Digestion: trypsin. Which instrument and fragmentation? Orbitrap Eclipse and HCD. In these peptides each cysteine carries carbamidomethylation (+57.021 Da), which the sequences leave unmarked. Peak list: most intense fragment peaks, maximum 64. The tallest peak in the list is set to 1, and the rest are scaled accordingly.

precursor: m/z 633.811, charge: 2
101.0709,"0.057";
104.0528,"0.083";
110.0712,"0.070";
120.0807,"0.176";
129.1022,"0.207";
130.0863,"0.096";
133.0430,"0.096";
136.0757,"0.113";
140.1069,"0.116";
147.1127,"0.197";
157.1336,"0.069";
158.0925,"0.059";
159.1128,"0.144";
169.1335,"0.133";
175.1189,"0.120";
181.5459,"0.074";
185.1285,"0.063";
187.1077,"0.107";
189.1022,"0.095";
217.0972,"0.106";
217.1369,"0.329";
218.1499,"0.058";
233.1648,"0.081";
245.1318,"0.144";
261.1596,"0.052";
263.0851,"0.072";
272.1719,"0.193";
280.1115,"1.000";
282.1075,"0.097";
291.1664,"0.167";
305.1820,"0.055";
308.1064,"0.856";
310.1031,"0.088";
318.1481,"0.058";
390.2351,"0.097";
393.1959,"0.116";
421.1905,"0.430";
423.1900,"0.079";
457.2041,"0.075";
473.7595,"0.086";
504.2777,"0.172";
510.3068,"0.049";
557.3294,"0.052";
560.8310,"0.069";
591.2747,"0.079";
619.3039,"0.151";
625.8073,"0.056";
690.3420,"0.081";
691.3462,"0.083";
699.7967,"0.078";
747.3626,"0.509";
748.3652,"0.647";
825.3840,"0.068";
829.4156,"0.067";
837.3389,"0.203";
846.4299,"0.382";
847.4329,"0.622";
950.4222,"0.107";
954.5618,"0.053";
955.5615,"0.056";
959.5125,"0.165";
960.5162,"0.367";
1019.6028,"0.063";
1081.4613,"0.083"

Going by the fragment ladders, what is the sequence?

From precursor m/z 633.811 and charge 2+, the neutral mass comes to 1265.607 Da.

We read the y series from the C-terminus, starting from water plus a proton (19.018):
y1 147.1127: +128.0949 = K
y3 291.1664: +144.0537 = maybe G + S; order not shown
y4 390.2351: +99.0687 = V
y5 504.2777: +114.0426 = N
y6 619.3039: +115.0262 = D
y7 690.3420: +71.0381 = A
y8 747.3626: +57.0206 = G
y9 846.4299: +99.0673 = V
y10 959.5125: +113.0826 = L/I
Taking the last y ion from MH+ leaves 307.10 = maybe C(+57.02) + F; order not shown

b series read N-terminus first; origin at a proton (1.007):
b2 308.1064: +307.0991 = maybe C(+57.02) + F; order not shown
b3 421.1905: +113.0841 = L/I

Together the steps give [307.0991]LVGADNV[144.0537]K, with each open stretch written as its mass. Any L could be I.

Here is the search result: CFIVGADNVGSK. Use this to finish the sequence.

The gap of 307.0991 is C(cam)F, calculated 307.099.
The gap of 144.0537 is GS, calculated 144.053.
Calculated mass 1265.607 Da; observed 1265.607 Da.

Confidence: firm
Marked peaks: imm(F) at 120.0807; y1-18 at 129.1022; y1-17 at 130.0863; a1 at 133.0430; y1 at 147.1127; int(FI-28) at 233.1648; int(FI) at 261.1596; a2 at 280.1115; y3 at 291.1664; b2 at 308.1064; y4 at 390.2351; a3 at 393.1959; b3 at 421.1905; y5 at 504.2777; y6 at 619.3039; y7 at 690.3420; y8 at 747.3626; y9 at 846.4299; y10 at 959.5125
Another precursor seems to contribute: SVMIDEDMTAR, charge 2, m/z 634.29; its peaks: y1 at 175.1189; b2 at 187.1077; b3 at 318.1481; y7 at 837.3389; y8 at 950.4222; y9 at 1081.4613